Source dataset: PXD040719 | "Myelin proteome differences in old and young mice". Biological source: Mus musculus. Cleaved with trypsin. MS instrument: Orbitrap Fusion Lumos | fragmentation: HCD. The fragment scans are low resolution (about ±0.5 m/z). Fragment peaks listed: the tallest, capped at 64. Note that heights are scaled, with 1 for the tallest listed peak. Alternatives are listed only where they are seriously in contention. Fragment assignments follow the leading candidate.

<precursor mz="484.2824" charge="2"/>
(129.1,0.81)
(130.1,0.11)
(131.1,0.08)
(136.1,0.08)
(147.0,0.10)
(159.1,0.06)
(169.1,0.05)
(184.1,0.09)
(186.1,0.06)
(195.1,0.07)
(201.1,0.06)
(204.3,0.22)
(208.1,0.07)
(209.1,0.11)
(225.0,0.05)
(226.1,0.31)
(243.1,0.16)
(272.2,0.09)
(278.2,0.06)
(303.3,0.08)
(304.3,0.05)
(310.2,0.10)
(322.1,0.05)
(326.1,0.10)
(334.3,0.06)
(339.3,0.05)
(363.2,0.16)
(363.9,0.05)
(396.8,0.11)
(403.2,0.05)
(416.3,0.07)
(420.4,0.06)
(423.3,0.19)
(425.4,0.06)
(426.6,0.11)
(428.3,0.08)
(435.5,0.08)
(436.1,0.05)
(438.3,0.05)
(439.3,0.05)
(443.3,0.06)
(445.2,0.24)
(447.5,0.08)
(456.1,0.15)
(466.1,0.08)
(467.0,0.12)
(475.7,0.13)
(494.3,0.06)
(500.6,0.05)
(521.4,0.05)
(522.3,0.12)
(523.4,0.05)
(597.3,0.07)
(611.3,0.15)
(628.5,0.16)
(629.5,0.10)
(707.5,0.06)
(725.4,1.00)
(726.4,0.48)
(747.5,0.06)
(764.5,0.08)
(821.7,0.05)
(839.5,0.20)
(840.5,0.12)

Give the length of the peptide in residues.
Its length is 9 residues.

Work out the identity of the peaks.
y1-H2O 129.1, y1 147.0, y2-H2O 186.1, y2 204.3, b2-H2O 225.0, b2-NH3 226.1, b2 243.1, y3 303.3, b3-H2O 322.1, y7++ 363.2, y4 416.3, y6-NH3 611.3, y6 628.5, y7-H2O 707.5, y7 725.4, y7 iso1 726.4, b7-NH3 747.5, b7 764.5, y8 839.5, y8 iso1 840.5

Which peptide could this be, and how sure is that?
KNPPDIVGK [0.99]

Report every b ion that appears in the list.
b2 and b7.

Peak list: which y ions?
y1, y2, y3, y4, y6, y7 and y8.

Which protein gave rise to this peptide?
Myelin protein P0 (Mpz, P27573), residues 130 to 138.